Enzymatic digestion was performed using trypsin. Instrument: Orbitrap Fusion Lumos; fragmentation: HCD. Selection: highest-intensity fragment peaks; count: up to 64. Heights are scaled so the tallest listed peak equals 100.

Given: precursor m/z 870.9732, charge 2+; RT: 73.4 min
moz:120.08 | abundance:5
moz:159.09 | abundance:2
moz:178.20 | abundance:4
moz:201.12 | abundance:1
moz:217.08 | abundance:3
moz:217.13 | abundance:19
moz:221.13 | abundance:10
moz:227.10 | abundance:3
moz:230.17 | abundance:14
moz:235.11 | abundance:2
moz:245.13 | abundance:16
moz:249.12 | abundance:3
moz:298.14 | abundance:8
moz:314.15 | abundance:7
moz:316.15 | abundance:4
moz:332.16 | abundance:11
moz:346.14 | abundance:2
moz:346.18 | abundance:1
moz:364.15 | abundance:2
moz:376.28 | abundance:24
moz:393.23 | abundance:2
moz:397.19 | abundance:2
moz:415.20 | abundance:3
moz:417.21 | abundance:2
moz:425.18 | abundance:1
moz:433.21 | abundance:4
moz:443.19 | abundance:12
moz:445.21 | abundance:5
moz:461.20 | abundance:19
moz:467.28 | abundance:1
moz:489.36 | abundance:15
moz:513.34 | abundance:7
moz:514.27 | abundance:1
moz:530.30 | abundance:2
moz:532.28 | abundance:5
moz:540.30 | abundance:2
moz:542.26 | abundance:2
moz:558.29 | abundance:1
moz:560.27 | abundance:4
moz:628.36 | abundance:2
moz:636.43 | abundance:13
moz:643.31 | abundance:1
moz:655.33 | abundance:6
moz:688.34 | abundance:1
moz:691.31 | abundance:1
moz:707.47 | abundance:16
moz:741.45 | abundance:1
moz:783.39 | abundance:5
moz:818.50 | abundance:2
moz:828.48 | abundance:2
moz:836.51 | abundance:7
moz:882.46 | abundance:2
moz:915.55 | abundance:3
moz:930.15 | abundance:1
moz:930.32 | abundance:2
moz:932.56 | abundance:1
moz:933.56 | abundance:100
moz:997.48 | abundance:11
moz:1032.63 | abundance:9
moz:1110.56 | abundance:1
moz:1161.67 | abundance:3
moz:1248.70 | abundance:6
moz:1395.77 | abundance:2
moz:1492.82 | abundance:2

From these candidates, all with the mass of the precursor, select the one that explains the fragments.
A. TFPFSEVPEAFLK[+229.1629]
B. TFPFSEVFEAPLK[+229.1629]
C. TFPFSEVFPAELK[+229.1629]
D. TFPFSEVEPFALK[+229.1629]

A fits best. For the b and y ions, the match counts are 14 for A, 11 for B, 11 for C and 12 for D.

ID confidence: 0.99
Fragment assignments: 120.08 imm(F); 217.08 internal SE; 217.13 internal FP-CO; 221.13 a2; 227.10 internal PE; 230.17 intact tag; 235.11 internal FS; 245.13 internal FP; 249.12 b2; 298.14 internal PEA; 314.15 internal PFS-H2O; 316.15 internal SEV; 332.16 internal PFS; 346.14 internal FSE-H2O; 346.18 b3; 364.15 internal FSE; 376.28 y1; 445.21 internal PEAF; 461.20 internal PFSE; 467.28 y6^2+; 489.36 y2; 558.29 internal PEAFL; 560.27 internal PFSEV; 636.43 y3; 691.31 b6-H2O; 707.47 y4; 818.50 y5-H2O; 836.51 y5; 915.55 y6-H2O; 933.56 y6; 1032.63 y7; 1161.67 y8; 1248.70 y9; 1395.77 y10; 1492.82 y11